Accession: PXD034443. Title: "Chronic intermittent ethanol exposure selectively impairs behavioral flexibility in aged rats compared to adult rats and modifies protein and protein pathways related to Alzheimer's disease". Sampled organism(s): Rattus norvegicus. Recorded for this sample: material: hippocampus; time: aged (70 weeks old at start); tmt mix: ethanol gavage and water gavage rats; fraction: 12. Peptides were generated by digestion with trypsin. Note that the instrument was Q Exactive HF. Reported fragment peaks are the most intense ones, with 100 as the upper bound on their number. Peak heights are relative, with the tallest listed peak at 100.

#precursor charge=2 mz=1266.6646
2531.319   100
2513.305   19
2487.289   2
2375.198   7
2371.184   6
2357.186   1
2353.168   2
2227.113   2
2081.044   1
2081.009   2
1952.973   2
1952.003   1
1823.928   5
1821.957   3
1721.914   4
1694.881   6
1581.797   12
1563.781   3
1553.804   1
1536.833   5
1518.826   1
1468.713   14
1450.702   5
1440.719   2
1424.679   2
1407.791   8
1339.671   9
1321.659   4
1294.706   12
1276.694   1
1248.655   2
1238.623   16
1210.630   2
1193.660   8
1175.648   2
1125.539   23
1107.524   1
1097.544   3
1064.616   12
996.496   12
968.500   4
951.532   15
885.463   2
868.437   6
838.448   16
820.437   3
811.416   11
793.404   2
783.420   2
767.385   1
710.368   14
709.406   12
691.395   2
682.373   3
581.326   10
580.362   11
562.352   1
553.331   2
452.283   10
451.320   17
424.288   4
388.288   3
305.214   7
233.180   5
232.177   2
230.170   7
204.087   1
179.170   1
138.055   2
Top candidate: [TMTpro]-FEETGQELTELLEEEK[TMTpro] (high)
Chemical formula: C99[13C]14H180N20[15N]4O40; Monoisotopic mass: 2531.3140 Da; Precursor error: +0.3 ppm; Bonds covered: 15 of 15; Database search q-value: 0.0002; Organism: Rattus norvegicus; Order not shown by the fragments: none
Fragment ions:
m/z 305.214: cleaved tag
m/z 424.288: a(1)
m/z 451.320: y(1)
m/z 452.283: b(1)
m/z 553.331: a(2)
m/z 562.352: y(2)-H2O
m/z 580.362: y(2)
m/z 581.326: b(2)
m/z 682.373: a(3)
m/z 691.395: y(3)-H2O
m/z 709.406: y(3)
m/z 710.368: b(3)
m/z 783.420: a(4)
m/z 793.404: b(4)-H2O
m/z 811.416: b(4)
m/z 820.437: y(4)-H2O
m/z 838.448: y(4)
m/z 868.437: b(5)
m/z 951.532: y(5)
m/z 968.500: a(6)
m/z 996.496: b(6)
m/z 1064.616: y(6)
m/z 1097.544: a(7)
m/z 1107.524: b(7)-H2O
m/z 1125.539: b(7)
m/z 1175.648: y(7)-H2O
m/z 1193.660: y(7)
m/z 1210.630: a(8)
m/z 1238.623: b(8)
m/z 1276.694: y(8)-H2O
m/z 1294.706: y(8)
m/z 1321.659: b(9)-H2O
m/z 1339.671: b(9)
m/z 1407.791: y(9)
m/z 1440.719: a(10)
m/z 1450.702: b(10)-H2O
m/z 1468.713: b(10)
m/z 1518.826: y(10)-H2O
m/z 1536.833: y(10)
m/z 1553.804: a(11)
m/z 1563.781: b(11)-H2O
m/z 1581.797: b(11)
m/z 1694.881: b(12)
m/z 1721.914: y(12)
m/z 1823.928: b(13)
m/z 1952.003: y(14)
m/z 1952.973: b(14)
m/z 2081.044: y(15)